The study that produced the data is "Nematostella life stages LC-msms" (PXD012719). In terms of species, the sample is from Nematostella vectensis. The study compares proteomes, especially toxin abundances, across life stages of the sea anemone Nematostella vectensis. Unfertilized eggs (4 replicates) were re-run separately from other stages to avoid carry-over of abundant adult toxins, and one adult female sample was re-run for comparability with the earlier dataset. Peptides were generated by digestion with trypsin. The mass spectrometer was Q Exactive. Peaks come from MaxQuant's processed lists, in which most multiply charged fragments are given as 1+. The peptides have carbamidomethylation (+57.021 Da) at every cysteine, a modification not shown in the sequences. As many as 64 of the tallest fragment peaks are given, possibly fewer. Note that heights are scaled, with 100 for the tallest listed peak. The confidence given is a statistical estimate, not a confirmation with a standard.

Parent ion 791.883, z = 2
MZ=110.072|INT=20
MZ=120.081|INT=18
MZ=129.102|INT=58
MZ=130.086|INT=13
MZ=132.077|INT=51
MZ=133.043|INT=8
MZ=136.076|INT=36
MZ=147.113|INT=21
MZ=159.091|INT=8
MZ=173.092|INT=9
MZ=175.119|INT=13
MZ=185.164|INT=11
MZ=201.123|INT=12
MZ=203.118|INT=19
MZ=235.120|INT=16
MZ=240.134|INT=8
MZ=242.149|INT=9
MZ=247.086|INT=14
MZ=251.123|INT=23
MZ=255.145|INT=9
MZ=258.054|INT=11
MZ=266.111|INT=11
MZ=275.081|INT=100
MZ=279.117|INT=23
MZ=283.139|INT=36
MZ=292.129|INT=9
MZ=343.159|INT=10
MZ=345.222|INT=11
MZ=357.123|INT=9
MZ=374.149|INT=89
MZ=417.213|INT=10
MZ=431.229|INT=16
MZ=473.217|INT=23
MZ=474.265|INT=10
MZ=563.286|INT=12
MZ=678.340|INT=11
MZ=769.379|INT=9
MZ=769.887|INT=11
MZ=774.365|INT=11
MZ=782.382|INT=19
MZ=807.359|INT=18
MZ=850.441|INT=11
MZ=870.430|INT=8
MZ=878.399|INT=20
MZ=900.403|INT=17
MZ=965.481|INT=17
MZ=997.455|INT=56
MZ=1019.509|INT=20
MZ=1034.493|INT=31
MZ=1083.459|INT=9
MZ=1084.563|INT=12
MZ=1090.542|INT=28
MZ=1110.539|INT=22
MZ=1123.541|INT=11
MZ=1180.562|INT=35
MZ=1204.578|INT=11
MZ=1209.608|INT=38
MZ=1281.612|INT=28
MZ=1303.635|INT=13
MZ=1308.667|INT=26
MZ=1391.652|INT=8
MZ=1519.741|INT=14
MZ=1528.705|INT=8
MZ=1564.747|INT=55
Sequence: NCVVLPHIGSAEDAT (0.85)
Modified residues: only the fixed ones | Chemical formula: C66H107N19O24S | Cleavages seen: 5 of 14 | From protein: Glyoxylate reductase/hydroxypyruvate reductase (NEMVEDRAFT_v1g185114, A7S382) | Position in protein: 282-296 | Protein's organism: Nematostella vectensis | Peptide ends: one end was not made by the enzyme | Stretches of unproven order: N1-C2, H7-T15
Peak labels:
MZ=110.072|INT=20 H immonium
MZ=120.081|INT=18 none
MZ=129.102|INT=58 none
MZ=130.086|INT=13 none
MZ=132.077|INT=51 none
MZ=133.043|INT=8 C(cam) immonium
MZ=136.076|INT=36 none
MZ=147.113|INT=21 none
MZ=159.091|INT=8 none
MZ=173.092|INT=9 y2-H2O
MZ=175.119|INT=13 none
MZ=185.164|INT=11 none
MZ=201.123|INT=12 none
MZ=203.118|INT=19 none
MZ=235.120|INT=16 none
MZ=240.134|INT=8 none
MZ=242.149|INT=9 none
MZ=247.086|INT=14 a2
MZ=251.123|INT=23 none
MZ=255.145|INT=9 none
MZ=258.054|INT=11 b2-NH3
MZ=266.111|INT=11 none
MZ=275.081|INT=100 b2
MZ=279.117|INT=23 none
MZ=283.139|INT=36 none
MZ=292.129|INT=9 none
MZ=343.159|INT=10 none
MZ=345.222|INT=11 none
MZ=357.123|INT=9 b3-NH3
MZ=374.149|INT=89 b3
MZ=417.213|INT=10 none
MZ=431.229|INT=16 none
MZ=473.217|INT=23 b4
MZ=474.265|INT=10 none
MZ=563.286|INT=12 none
MZ=678.340|INT=11 none
MZ=769.379|INT=9 none
MZ=769.887|INT=11 none
MZ=774.365|INT=11 none
MZ=782.382|INT=19 none
MZ=807.359|INT=18 none
MZ=850.441|INT=11 none
MZ=870.430|INT=8 none
MZ=878.399|INT=20 none
MZ=900.403|INT=17 y9
MZ=965.481|INT=17 none
MZ=997.455|INT=56 y10
MZ=1019.509|INT=20 none
MZ=1034.493|INT=31 none
MZ=1083.459|INT=9 none
MZ=1084.563|INT=12 none
MZ=1090.542|INT=28 none
MZ=1110.539|INT=22 y11
MZ=1123.541|INT=11 none
MZ=1180.562|INT=35 none
MZ=1204.578|INT=11 none
MZ=1209.608|INT=38 y12
MZ=1281.612|INT=28 none
MZ=1303.635|INT=13 none
MZ=1308.667|INT=26 y13
MZ=1391.652|INT=8 none
MZ=1519.741|INT=14 none
MZ=1528.705|INT=8 none
MZ=1564.747|INT=55 none